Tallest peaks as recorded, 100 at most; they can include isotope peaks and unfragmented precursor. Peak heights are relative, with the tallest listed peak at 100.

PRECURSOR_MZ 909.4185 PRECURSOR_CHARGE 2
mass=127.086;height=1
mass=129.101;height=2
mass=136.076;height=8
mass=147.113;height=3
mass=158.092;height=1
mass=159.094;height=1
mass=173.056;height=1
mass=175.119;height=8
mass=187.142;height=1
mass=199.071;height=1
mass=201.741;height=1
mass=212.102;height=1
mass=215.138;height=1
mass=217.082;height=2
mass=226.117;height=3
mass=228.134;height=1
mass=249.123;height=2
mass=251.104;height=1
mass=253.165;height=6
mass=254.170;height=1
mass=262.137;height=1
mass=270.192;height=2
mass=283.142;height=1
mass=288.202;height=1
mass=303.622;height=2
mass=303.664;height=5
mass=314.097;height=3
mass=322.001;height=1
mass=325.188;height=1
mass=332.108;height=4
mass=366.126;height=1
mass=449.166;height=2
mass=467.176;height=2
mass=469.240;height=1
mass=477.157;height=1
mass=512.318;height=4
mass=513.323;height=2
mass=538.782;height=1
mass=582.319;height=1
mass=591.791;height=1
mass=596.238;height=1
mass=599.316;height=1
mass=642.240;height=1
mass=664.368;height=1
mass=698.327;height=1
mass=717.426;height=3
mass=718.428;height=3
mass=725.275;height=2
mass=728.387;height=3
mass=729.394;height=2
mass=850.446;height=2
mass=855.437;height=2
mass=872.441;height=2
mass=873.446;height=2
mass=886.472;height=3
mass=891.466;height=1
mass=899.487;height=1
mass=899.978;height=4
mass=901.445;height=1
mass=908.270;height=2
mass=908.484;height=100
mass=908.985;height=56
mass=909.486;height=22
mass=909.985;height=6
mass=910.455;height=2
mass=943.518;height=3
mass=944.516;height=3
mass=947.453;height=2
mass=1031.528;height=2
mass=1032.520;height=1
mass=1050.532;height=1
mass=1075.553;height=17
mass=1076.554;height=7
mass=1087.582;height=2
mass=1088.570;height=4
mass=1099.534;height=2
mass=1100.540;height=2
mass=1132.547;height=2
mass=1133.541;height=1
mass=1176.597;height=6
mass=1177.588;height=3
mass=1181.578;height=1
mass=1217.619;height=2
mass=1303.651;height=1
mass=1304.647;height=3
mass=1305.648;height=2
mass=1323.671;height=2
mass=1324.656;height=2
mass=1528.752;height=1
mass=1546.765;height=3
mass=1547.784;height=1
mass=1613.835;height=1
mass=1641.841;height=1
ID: ESDYFTPQGEFRVDK (99%)
PTMs: none
Elemental formula: C81H116N20O28
Share of listed intensity explained: 16%
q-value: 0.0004
From protein: Dolichyl-diphosphooligosaccharide--protein glycosyltransferase subunit STT3B (STT3B, Q8TCJ2)
Species: Homo sapiens
Measured neutral mass: 1816.822 Da
Order not fixed by the main ion series: E1-S2, P7-Q8, G9-E10, F11-V13
Annotation: 147.113 -> y(1), 262.137 -> y(2), 664.368 -> y(5), 850.446 -> y(7), 1075.553 -> y(9), 1176.597 -> y(10), 1323.671 -> y(11), 217.082 -> b(2), 332.108 -> b(3), 642.240 -> b(5), 129.101 -> y(1)-H2O, 199.071 -> b(2)-H2O, 314.097 -> b(3)-H2O, 477.157 -> b(4)-H2O, 725.275 -> b(6)-H2O, 283.142 -> internal-PQG, 136.076 -> immonium Y, 1076.554 -> y(9) isotope
Further peaks fit a co-eluting peptide: LRLESEGSPETLTNLR (2+, m/z 907.98): 175.119 -> y(1), 270.192 -> b(2), 288.202 -> y(2), 512.318 -> b(4), 717.426 -> y(6), 872.441 -> b(8), 943.518 -> y(8), 1303.651 -> y(12)

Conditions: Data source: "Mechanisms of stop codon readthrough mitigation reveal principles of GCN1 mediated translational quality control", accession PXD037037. Species in the dataset: Caenorhabditis elegans and Homo sapiens. Enzyme: trypsin. These are HCD spectra acquired on Q Exactive HF.